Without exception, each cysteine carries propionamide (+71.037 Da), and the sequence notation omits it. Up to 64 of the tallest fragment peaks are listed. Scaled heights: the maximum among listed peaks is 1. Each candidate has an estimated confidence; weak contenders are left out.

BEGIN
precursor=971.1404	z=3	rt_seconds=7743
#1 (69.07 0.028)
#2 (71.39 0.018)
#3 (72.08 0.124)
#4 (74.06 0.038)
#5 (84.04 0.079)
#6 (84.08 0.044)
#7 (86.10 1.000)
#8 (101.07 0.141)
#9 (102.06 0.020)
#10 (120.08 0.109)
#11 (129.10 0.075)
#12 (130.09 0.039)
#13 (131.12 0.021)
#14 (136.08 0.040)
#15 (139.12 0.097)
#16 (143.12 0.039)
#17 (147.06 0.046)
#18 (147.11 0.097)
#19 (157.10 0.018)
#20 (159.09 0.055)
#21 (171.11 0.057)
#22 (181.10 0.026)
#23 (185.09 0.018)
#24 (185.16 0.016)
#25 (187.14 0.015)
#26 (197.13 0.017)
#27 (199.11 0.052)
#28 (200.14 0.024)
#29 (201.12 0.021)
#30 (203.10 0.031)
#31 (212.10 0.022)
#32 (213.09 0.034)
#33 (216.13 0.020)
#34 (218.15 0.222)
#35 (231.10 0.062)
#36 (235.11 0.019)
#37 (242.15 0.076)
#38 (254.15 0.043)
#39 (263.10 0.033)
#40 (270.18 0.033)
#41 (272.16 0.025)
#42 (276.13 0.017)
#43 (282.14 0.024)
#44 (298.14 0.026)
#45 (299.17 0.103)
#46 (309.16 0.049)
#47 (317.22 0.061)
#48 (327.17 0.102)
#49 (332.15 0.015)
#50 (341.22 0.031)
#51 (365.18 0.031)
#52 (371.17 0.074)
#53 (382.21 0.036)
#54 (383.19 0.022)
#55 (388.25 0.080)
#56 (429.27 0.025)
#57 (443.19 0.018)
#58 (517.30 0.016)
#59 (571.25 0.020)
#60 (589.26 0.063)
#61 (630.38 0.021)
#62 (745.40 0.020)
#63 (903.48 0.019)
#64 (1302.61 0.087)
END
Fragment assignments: [(147.11, "y1"), (74.06, "y1 2+"), (218.15, "y2"), (317.22, "y3"), (388.25, "y4"), (517.30, "y5"), (630.38, "y6"), (745.40, "y7"), (903.48, "y9"), (263.10, "b2"), (589.26, "b5"), (129.10, "y1-H2O"), (130.09, "y1-NH3"), (200.14, "y2-H2O"), (201.12, "y2-NH3"), (443.19, "b4-H2O"), (571.25, "b5-H2O"), (235.11, "a2"), (143.12, "int GL-CO"), (171.11, "int GL"), (181.10, "int PT-H2O"), (185.09, "int DP-CO"), (199.11, "int PT"), (203.10, "int TE-CO"), (213.09, "int DP"), (231.10, "int TE"), (242.15, "int IQ"), (254.15, "int GLT-H2O"), (272.16, "int GLT"), (276.13, "int QF"), (299.17, "int IQG"), (309.16, "int PTQ-H2O"), (327.17, "int PTQ"), (332.15, "int TET"), (72.08, "immonium V"), (84.04, "immonium E-H2O"), (84.08, "immonium K-NH3"), (86.10, "immonium L/I"), (101.07, "immonium Q"), (102.06, "immonium E"), (120.08, "immonium F")]
First choice: FDPTQFQDCIIQGLTETGTDLEAVAK (0.90)
Modifications: only the fixed ones; Monoisotopic mass: 2910.3957 Da; Precursor error: +1.3 ppm; Bond coverage: 10 of 25; Protein match: eIF5-mimic protein 2 (BZW1, Q7L1Q6); Neutral mass: 2910.399 Da

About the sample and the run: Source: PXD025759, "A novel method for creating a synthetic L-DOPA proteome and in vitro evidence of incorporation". Organism: Homo sapiens. Enzyme used for proteolysis: trypsin. The data come from Q Exactive.